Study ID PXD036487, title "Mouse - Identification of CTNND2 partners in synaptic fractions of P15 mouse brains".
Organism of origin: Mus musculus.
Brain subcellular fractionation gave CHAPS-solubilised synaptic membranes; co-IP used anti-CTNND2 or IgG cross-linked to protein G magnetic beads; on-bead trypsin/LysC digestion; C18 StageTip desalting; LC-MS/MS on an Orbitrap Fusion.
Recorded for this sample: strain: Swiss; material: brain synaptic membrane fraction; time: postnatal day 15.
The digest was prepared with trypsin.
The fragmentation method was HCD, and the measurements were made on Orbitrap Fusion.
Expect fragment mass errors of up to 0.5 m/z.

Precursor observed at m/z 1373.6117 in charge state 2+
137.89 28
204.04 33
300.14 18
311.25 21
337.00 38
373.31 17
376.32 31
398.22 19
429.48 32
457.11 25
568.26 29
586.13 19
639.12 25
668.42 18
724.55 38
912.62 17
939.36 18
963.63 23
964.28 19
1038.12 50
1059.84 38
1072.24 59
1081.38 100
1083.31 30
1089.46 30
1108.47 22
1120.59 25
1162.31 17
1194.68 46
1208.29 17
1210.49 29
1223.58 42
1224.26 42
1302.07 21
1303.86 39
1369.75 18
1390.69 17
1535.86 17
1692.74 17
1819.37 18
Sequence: GGGVWEPGTVNSQSSPWGSGNGANSGGSR [fairly confident]
Modified residues: none | Formula: C113H168N38O43 | Precursor error: -1.4 ppm | Matched intensity: 35% | Cleavages seen: 7 of 28 | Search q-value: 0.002 | Source protein: Trinucleotide repeat-containing gene 6A protein (Tnrc6a, Q3UHK8) | Position in protein: 555-583 | Organism: Mus musculus | Precursor neutral mass: 2745.209 Da
Marked peaks: y23(2+) 1081.38; y23-H2O(2+) 1072.24; y14 1303.86; a5 429.48; y4 376.32; b6-H2O 568.26; b5 457.11; y11 963.63; b6 586.13; y15 1390.69; a10 912.62; y18 1692.74